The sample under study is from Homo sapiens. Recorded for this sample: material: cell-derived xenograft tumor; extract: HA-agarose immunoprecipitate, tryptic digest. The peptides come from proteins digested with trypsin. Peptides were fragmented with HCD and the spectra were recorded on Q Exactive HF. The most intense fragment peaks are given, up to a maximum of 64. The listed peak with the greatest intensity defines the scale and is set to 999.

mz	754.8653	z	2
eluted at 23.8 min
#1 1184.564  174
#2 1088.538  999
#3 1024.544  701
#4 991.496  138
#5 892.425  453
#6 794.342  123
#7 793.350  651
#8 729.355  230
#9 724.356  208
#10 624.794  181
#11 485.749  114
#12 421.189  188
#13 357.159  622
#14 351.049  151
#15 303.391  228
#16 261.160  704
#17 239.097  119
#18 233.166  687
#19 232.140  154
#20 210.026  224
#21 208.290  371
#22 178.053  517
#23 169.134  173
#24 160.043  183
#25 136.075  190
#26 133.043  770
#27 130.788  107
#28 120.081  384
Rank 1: FIC(cam)PVVGLEM(ox)N(deam)GR
Match probability: 95%
PTMs: carbamidomethylation on C3, oxidation on M10 and deamidation on N11 | Chemical formula: C65H105N17O20S2 | Theoretical neutral mass: 1507.7163 Da | Error: -0.2 ppm | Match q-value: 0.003 | Species: Homo sapiens | Precursor neutral mass: 1507.716 Da | Residues the ladder does not order: F1-I2, G7-N11, G12-R13
Peak identities: 120.081: Imm-F | 133.043: Imm-C(cam) | 232.140: y2 | 233.166: a2 | 261.160: b2 | 357.159: int(C(cam)PV) | 421.189: b3 | 624.794: y11^2+ | 729.355: y7-CH4SO | 793.350: y7 | 892.425: y8 | 991.496: y9 | 1024.544: y10-CH4SO | 1088.538: y10